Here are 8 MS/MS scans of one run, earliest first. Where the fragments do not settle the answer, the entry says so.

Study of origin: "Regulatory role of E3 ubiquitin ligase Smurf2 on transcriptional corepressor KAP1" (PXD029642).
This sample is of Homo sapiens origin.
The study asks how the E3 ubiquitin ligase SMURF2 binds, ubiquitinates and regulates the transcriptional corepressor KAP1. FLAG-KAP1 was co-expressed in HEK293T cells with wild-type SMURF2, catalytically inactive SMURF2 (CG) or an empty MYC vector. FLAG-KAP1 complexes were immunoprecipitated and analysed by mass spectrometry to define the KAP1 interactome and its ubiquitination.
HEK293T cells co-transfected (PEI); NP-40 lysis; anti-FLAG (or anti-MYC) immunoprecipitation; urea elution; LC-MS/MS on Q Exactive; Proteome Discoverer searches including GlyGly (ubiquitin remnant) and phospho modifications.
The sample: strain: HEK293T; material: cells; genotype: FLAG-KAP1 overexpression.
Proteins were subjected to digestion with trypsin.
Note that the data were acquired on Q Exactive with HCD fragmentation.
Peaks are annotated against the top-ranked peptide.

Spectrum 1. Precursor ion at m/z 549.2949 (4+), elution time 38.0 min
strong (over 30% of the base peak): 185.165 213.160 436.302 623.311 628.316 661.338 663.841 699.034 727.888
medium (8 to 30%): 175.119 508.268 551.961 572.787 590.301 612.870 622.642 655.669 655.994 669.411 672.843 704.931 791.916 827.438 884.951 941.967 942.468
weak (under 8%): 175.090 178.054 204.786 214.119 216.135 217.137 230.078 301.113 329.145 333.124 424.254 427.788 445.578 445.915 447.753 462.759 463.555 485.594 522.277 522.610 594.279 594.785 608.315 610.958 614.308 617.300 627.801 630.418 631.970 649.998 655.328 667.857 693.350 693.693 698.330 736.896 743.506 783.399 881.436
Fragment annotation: nothing assigned
Best hit: not identified

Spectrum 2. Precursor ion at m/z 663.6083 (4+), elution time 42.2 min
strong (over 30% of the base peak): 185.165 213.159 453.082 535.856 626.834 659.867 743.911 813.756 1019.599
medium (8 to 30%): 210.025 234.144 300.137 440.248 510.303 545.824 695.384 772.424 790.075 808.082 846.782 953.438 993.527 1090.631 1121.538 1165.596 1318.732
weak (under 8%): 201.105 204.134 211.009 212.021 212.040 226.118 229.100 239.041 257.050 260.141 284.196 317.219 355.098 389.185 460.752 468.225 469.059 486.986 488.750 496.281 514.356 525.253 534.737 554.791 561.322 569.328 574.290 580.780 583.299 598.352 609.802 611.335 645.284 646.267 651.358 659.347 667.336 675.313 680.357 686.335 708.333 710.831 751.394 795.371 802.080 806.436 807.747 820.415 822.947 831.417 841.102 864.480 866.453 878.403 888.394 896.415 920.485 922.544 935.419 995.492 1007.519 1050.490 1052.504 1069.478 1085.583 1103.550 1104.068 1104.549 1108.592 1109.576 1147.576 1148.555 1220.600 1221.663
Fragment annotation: a2+ 185.165; int. PM-CO 201.105; b2+ 213.159; int. GPA 226.118; int. PM 229.100; y2+ 234.144; b3+ 284.196; int. APM 300.137; y13+++ 440.248; b9++ 460.752; int. PAPMA 468.225; y15+++ 496.281; y10++ 510.303; y11++ 545.824; b11++ 554.791; b12-H2O++ 574.290; b12++ 583.299; y6+ 598.352; y12++ 611.335; y13-NH3++ 651.358; precursor-NH3++++ 659.347; y13++ 659.867; b14++ 667.336; y14++ 695.384; y15++ 743.911; y16++ 772.424; y24+++ 790.075; y25+++ 813.756; y17++ 822.947; y26+++ 846.782; y18++ 866.453; b9+ 920.485; y9+ 922.544; y21++ 993.527; b10+ 1007.519; y10+ 1019.599; y11+ 1090.631; b23++ 1104.549; b11+ 1108.592; b12-H2O+ 1147.576; b12-NH3+ 1148.555; b12+ 1165.596; y12+ 1221.663; y13+ 1318.732
Best hit: IVAERPGT(-h2o)NSTGPAPMAPPRAPGPLSK
Est. probability: 45%
Close rivals: IVAE(-h2o)RPGTNSTGPAPMAPPRAPGPLSK, 40%; other, 15%
Too few site-determining ions to place the modification firmly.

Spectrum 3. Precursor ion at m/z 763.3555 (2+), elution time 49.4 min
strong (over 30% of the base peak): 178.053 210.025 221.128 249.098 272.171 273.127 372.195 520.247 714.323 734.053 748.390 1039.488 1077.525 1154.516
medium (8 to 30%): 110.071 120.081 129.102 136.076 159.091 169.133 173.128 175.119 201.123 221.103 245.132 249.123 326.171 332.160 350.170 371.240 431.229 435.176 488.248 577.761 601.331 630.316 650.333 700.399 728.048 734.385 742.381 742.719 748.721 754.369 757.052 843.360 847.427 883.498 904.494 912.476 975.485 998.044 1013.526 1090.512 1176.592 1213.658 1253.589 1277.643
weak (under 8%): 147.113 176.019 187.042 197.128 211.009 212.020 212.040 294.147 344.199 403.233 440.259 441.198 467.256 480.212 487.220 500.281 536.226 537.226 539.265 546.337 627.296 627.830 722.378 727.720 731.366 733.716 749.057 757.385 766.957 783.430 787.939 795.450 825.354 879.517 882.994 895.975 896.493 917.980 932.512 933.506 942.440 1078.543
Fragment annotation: H immonium 110.071; y1-H2O+ 129.102; y1+ 147.113; a2+ 245.132; b2+ 273.127; y2+ 294.147; int. PVE 326.171; a3+ 344.199; b3+ 372.195; int. DPVE 441.198; y4+ 480.212; b4+ 487.220; y9-CH4SO++ 488.248; y9++ 520.247; y10++ 577.761; y11++ 627.296; y6+ 714.323; y7-H2O+ 825.354; y7+ 843.360; y8+ 942.440; y9-CH4SO+ 975.485; y9+ 1039.488; y10-CH4SO+ 1090.512; y10+ 1154.516; y11+ 1253.589
Best hit: (fo)-MIVDPVEPHGEM(ox)K
Est. probability: 70%
Close rivals: other, 30%

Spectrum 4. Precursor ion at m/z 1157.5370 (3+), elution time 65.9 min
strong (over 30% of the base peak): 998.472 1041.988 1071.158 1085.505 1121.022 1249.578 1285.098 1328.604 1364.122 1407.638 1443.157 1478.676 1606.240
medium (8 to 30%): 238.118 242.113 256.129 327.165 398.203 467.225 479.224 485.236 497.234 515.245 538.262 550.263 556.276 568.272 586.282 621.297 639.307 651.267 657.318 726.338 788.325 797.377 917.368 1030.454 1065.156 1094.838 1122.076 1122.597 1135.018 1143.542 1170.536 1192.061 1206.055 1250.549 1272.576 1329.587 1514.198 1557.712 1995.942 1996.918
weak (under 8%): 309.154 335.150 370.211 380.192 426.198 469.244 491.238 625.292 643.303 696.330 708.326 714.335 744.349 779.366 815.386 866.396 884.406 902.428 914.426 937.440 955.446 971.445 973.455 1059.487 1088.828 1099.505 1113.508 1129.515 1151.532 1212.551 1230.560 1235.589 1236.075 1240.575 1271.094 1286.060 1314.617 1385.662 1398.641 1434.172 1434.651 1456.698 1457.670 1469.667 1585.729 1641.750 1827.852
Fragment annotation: int. APS-H2O 238.118; b3-H2O+ 242.113; int. APS 256.129; int. APSA 327.165; y2+ 335.150; int. LEH 380.192; int. PSAAA 398.203; b5-H2O+ 426.198; int. PSAAAS 485.236; y4+ 491.238; b6-H2O+ 497.234; b6+ 515.245; b7-H2O+ 568.272; b7+ 586.282; b8-H2O+ 639.307; y5+ 651.267; b8+ 657.318; b9-H2O+ 726.338; b9+ 744.349; y6+ 788.325; b10-H2O+ 797.377; b10+ 815.386; b11-H2O+ 884.406; b11+ 902.428; y17++ 914.426; y7+ 917.368; b12-H2O+ 955.446; b12+ 973.455; y19++ 998.472; y8+ 1030.454; y20++ 1041.988; y34+++ 1071.158; y35+++ 1094.838; y21++ 1099.505; b14-H2O+ 1113.508; y22++ 1135.018; y9+ 1143.542; precursor-H2O+++ 1151.532; y23++ 1170.536; y24++ 1206.055; y25-H2O++ 1240.575; y25++ 1249.578; y10+ 1272.576; y26++ 1285.098; y27++ 1328.604; y28++ 1364.122; y11+ 1385.662; y29-H2O++ 1398.641; y29++ 1407.638; y30-NH3++ 1434.651; y30++ 1443.157; y12+ 1456.698; y31-H2O++ 1469.667; y31++ 1478.676; y32++ 1514.198; y33++ 1557.712; y13+ 1585.729; y34++ 1606.240; y35++ 1641.750; y17+ 1827.852; y19+ 1995.942
Best hit: STAPSAAASASASAAAS(fo)SPAGGGAEALELLEHC(cam)GVC(cam)R
Est. probability: 30%
Close rivals: STAPSAAASASAS(fo)AAASSPAGGGAEALELLEHC(cam)GVC(cam)R, 20%; other, 50%
Too few site-determining ions to place the modification firmly.

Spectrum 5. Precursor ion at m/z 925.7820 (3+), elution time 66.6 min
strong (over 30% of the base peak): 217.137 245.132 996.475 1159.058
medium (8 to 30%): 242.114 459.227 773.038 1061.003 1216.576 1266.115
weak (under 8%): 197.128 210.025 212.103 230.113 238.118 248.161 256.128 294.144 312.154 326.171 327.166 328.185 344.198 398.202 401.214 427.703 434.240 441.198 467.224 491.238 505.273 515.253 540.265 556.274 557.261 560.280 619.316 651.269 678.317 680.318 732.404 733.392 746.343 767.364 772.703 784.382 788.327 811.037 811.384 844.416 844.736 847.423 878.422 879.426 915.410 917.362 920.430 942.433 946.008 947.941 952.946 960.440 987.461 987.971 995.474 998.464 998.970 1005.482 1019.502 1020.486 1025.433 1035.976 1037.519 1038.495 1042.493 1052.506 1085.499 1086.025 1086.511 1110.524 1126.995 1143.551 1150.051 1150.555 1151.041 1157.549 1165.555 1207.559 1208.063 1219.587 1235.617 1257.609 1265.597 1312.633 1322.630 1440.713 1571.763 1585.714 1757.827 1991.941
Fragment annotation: int. PV 197.128; a2+ 217.137; b2+ 245.132; y2+ 248.161; int. VDP 312.154; int. PVE 326.171; int. IVD 328.185; b3+ 344.198; y3+ 434.240; int. DPVE 441.198; b4+ 459.227; y4+ 505.273; b5+ 556.274; int. PVEPH 560.280; y5+ 619.316; int. PHGEMK 680.318; y6+ 732.404; b7+ 784.382; y20+++ 811.384; y7+ 847.423; y14++ 879.426; y15++ 947.941; y16-H2O++ 987.461; y16-NH3++ 987.971; y16++ 996.475; y8-H2O+ 1019.502; y8-NH3+ 1020.486; y8+ 1037.519; y17++ 1061.003; y18++ 1110.524; y19-H2O++ 1150.051; y19-NH3++ 1150.555; y19++ 1159.058; y9+ 1165.555; y20-H2O++ 1207.559; y20-NH3++ 1208.063; y20++ 1216.576; y21-NH3++ 1257.609; y21++ 1266.115; y10+ 1312.633; y22++ 1322.630; y11+ 1440.713; y12+ 1571.763; y14+ 1757.827; y16+ 1991.941
Best hit: MIVDPVEPHGEMKFQW(kyn)DLNAWTK
Est. probability: 90%

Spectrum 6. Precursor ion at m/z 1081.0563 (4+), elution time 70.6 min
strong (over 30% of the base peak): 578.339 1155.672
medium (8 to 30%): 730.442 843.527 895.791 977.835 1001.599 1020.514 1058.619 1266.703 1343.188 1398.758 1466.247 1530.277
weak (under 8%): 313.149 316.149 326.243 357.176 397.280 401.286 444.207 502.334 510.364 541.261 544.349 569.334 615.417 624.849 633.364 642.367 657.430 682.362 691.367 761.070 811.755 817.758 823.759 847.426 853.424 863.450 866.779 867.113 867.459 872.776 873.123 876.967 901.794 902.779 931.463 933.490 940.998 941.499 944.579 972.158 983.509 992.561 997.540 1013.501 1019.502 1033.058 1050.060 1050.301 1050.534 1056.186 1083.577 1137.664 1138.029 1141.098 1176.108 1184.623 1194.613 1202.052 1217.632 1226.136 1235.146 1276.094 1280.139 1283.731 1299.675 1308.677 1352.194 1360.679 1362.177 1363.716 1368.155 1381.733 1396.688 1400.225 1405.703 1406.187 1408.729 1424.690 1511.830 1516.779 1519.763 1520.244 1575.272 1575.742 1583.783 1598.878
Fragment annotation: int. PGGT 313.149; int. SLD 316.149; b3+ 326.243; int. LDQ 357.176; b4+ 397.280; y3+ 401.286; int. SLDQ 444.207; y4+ 502.334; b5+ 510.364; int. PGGTLD 541.261; y11-H2O++ 569.334; y11++ 578.339; y5+ 615.417; y12-H2O++ 633.364; y12++ 642.367; b6+ 657.430; y13-NH3++ 691.367; y6+ 730.442; y7+ 843.527; y8+ 944.579; y9+ 1001.599; b26+++ 1013.501; b27+++ 1056.186; y10+ 1058.619; b9+ 1083.577; y11-H2O+ 1137.664; y11+ 1155.672; b20++ 1194.613; y12-NH3+ 1266.703; b22-NH3++ 1280.139; y12+ 1283.731; b23++ 1362.177; y13-NH3+ 1381.733; b24-H2O++ 1396.688; y13+ 1398.758; b24++ 1405.703; y14+ 1511.830; b26++ 1519.763; b27-NH3++ 1575.272; b27++ 1583.783; y15+ 1598.878
Best hit: VLLALFC(cam)HEPC(cam)RPLH(ox)QLATDSTFSLDQPGGTLDLTLIR
Est. probability: 35%
Close rivals: VLLALFC(cam)H(ox)EPC(cam)RPLHQLATDSTFSLDQPGGTLDLTLIR, 15%; VLLALFC(cam)HEP(ox)C(cam)RPLHQLATDSTFSLDQPGGTLDLTLIR, 10%; VLLALFC(cam)HEPC(cam)RP(ox)LHQLATDSTFSLDQPGGTLDLTLIR, 10%; other, 30%
Too few site-determining ions to place the modification firmly.

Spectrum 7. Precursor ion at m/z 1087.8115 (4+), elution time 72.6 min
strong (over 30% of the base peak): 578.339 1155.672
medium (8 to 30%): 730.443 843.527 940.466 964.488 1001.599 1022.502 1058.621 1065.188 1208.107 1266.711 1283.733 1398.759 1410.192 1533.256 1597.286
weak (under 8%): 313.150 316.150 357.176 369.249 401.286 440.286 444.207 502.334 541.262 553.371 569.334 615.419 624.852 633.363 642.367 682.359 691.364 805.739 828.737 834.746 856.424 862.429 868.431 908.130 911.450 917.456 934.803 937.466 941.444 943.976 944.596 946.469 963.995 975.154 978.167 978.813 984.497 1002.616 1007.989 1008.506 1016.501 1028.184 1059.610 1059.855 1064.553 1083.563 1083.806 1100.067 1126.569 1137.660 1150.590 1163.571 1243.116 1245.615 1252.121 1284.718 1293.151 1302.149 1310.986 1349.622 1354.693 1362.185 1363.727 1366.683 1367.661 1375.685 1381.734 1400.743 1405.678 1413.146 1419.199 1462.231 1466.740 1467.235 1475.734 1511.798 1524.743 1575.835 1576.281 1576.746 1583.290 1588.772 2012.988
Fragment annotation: int. PGGT 313.150; int. SLD 316.150; int. LDQ 357.176; b3+ 369.249; y3+ 401.286; b4+ 440.286; int. SLDQ 444.207; y4+ 502.334; int. PGGTLD 541.262; b5+ 553.371; y11-H2O++ 569.334; y11++ 578.339; y5+ 615.419; y12-H2O++ 633.363; y12++ 642.367; y13-NH3++ 691.364; y6+ 730.443; b20+++ 805.739; b21+++ 834.746; y7+ 843.527; b22+++ 868.431; b23+++ 917.456; b15++ 943.976; b24+++ 946.469; y9+ 1001.599; b26+++ 1022.502; y10+ 1058.621; b17++ 1064.553; b27+++ 1065.188; precursor-NH3++++ 1083.563; precursor-NH3++++ 13C 1083.806; b18++ 1100.067; b9+ 1126.569; y11-H2O+ 1137.660; b19++ 1150.590; y11+ 1155.672; b20++ 1208.107; b21-NH3++ 1243.116; y12-NH3+ 1266.711; y12+ 1283.733; b22-H2O++ 1293.151; b22++ 1302.149; b23-H2O++ 1366.683; b23++ 1375.685; y13-NH3+ 1381.734; y13+ 1398.759; b24-H2O++ 1410.192; b24++ 1419.199; b25-H2O++ 1466.740; b25-NH3++ 1467.235; b25++ 1475.734; b26-NH3++ 1524.743; b26++ 1533.256; b27-NH3++ 1588.772; b27++ 1597.286
Best hit: (carb)-VLLALFC(cam)HEPC(cam)RPLHQLATDSTFSLDQPGGTLDLTLIR
Est. probability: 60%
Close rivals: other, 40%

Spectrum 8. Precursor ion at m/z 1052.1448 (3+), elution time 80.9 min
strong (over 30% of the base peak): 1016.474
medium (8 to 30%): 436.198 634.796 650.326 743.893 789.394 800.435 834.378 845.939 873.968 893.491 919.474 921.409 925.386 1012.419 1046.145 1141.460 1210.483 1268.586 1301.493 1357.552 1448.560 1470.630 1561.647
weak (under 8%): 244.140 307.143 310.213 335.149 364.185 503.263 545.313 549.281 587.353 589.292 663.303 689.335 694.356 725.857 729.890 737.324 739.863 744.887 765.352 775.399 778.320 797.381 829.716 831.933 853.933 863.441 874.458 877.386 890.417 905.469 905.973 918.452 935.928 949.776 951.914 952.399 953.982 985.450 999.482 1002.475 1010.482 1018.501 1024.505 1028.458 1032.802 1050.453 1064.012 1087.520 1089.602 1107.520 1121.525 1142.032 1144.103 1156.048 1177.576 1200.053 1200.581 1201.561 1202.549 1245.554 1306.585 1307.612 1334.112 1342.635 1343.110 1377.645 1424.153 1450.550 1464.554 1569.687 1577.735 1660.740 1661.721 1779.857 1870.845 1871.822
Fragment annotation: y2+ 335.149; b3+ 364.185; y3+ 436.198; y4+ 549.281; b10++ 634.796; y5+ 650.326; b6+ 737.324; y6+ 765.352; b14++ 853.933; y7+ 925.386; b8-NH3+ 985.450; b8+ 1002.475; y8+ 1012.419; precursor-H2O+++ 1046.145; b9-H2O+ 1121.525; y9+ 1141.460; b10+ 1268.586; y10+ 1301.493; y21-NH3++ 1307.612; y11+ 1448.560; y12+ 1561.647
Best hit: TVYC(cam)NVHKHEP(ox)LVLFC(cam)ESC(cam)DTLTC(cam)R
Est. probability: 45%
Close rivals: other, 55%